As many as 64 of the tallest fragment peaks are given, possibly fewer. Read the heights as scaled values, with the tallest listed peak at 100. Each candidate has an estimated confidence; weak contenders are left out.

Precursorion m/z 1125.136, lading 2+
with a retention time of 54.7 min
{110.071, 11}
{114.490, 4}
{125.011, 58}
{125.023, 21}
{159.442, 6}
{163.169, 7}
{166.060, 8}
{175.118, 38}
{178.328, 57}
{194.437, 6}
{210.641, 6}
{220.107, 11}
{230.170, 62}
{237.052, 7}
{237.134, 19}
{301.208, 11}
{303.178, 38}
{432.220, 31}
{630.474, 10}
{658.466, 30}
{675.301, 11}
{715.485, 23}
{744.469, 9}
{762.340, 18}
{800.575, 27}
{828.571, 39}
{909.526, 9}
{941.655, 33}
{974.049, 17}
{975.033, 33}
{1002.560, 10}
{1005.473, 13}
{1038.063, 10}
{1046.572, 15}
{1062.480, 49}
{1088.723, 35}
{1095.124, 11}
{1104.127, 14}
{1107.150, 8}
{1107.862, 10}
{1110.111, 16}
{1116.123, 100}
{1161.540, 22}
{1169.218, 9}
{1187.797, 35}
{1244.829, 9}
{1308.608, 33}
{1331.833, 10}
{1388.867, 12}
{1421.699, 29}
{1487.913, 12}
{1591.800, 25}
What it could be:
- [TMT6plex]-AK[TMT6plex]GILFVGSGVSGGEEGAR, probability 99%
PTMs: a TMT 6/10/11-plex tag on the N-terminus and a TMT 6/10/11-plex tag on K2
Chemical formula: C93[13C]8H167N25[15N]2O30
Calculated mass: 2248.2581 Da
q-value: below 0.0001
Protein: 6-phosphogluconate dehydrogenase, decarboxylating (PGD, P52209)
Location: 118-136
Organism: Homo sapiens
Neutral mass: 2248.257 Da
Order not shown by the fragments: G13-E15
Labelled peaks:
175.118	y1
230.170	cleaved tag
301.208	b1
303.178	y3
432.220	y4
630.474	a2
658.466	b2
675.301	y7
715.485	b3
744.469	b11++
762.340	y8
800.575	a4
828.571	b4
909.526	b15++
941.655	b5
974.049	b16++
975.033	y18++
1002.560	b17++
1005.473	y11
1038.063	b18++
1062.480	y12
1088.723	b6
1116.123	precursor-H2O++
1161.540	y13
1187.797	b7
1244.829	b8
1308.608	y14
1331.833	b9
1388.867	b10
1421.699	y15
1487.913	b11
1591.800	y17

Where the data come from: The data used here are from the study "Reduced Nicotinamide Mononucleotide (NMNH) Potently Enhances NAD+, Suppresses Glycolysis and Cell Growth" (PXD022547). In terms of species, the sample is from Homo sapiens. Recorded for this sample: material: cultured cells. The protease used was trypsin. Instrument used: Orbitrap Fusion Lumos. Fragmentation used: HCD.